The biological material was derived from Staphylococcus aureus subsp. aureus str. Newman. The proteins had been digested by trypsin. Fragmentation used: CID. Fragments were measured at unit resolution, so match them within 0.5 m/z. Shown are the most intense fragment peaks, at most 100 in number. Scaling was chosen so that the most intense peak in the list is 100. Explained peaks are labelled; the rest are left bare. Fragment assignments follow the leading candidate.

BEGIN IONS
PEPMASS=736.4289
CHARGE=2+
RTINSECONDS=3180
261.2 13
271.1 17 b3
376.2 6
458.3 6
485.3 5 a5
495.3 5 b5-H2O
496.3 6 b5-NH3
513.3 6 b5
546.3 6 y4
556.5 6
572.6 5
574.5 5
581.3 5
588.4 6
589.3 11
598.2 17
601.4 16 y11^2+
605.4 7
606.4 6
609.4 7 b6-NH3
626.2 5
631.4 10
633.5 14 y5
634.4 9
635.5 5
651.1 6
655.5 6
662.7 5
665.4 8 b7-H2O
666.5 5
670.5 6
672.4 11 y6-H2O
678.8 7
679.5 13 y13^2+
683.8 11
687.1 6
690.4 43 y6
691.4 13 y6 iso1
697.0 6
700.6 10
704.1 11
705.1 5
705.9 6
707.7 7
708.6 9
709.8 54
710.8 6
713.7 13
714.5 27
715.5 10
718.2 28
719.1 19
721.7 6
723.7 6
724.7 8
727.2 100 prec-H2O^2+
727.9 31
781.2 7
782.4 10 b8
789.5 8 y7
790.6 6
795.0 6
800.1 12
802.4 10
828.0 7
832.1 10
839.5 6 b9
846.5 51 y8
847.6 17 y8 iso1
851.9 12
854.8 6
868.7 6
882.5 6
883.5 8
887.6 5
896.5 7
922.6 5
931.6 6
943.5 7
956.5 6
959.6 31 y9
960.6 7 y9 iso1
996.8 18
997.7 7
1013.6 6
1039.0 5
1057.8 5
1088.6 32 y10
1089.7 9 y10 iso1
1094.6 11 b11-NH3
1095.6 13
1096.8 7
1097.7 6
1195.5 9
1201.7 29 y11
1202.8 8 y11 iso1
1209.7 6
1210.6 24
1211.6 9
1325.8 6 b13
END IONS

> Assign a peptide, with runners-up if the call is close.
1. NGVIELGVGSK[+57.0215]TIK	85%

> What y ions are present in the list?
y4, y5, y6, y7, y8, y9, y10, y11 and y13.

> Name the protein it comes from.
Large ribosomal subunit protein bL25 (rplY, Q99WA2), residues 58 to 71.

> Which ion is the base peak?
m/z 727.2 represents prec-H2O^2+, namely the whole peptide after loss of water.

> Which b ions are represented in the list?
b3, b5, b8, b9 and b13.